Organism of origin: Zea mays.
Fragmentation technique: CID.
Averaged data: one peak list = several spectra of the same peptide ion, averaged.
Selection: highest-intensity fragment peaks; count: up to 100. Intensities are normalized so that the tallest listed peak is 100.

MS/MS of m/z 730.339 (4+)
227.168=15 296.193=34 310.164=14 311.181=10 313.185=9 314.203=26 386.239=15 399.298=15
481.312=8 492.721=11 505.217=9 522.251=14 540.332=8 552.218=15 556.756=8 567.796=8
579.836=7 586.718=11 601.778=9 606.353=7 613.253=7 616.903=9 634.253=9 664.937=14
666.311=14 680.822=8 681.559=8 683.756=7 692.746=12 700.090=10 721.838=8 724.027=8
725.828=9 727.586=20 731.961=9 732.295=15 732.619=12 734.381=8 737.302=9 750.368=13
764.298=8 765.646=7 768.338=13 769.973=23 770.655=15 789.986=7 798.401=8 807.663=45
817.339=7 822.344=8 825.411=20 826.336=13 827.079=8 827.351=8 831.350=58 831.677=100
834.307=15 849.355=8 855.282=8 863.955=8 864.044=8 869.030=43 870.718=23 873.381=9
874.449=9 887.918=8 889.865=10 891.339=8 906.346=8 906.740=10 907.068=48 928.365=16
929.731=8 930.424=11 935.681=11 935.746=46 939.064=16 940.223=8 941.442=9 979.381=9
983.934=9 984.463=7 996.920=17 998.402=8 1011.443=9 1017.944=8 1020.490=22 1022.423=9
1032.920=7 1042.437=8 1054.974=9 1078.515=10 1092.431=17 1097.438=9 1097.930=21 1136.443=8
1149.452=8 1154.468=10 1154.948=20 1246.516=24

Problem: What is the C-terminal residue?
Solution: Lysine, i.e. K.

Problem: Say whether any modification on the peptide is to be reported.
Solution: Yes. Mods: carbamidomethylation on C11 and carbamidomethylation on C12.

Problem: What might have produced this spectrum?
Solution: LSLIAIDEAHC(cam)C(cam)SQWGHDFRPDYK
Estimated probability: 99%
Competing matches: n/a

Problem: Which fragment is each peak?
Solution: 831.677 -> y20+++ M+1, 831.350 -> y20+++, 935.746 -> y23+++, 807.663 -> y19+++, 869.030 -> y21+++, 296.193 -> b3-H2O, 314.203 -> b3, 1246.516 -> y20++, 769.973 -> y18+++, 825.411 -> y6, 996.920 -> y15++, 928.365 -> y14++, 310.164 -> y2, 664.937 -> y15+++, 522.251 -> y4, 768.338 -> y12++, 906.740 -> y22+++, 1154.468 -> y18++, 725.828 -> parent-H2O++++, 505.217 -> y4-NH3

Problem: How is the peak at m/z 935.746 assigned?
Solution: The annotation at m/z 935.746 is y23+++, which stands for the last 23 residues (SLIAIDEAHCCSQWGHDFRPDYK), charge 3+.

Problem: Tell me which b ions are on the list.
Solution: b3.

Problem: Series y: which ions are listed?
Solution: y2, y4, y6, y12, y14, y15, y18, y19, y20, y21, y22 and y23.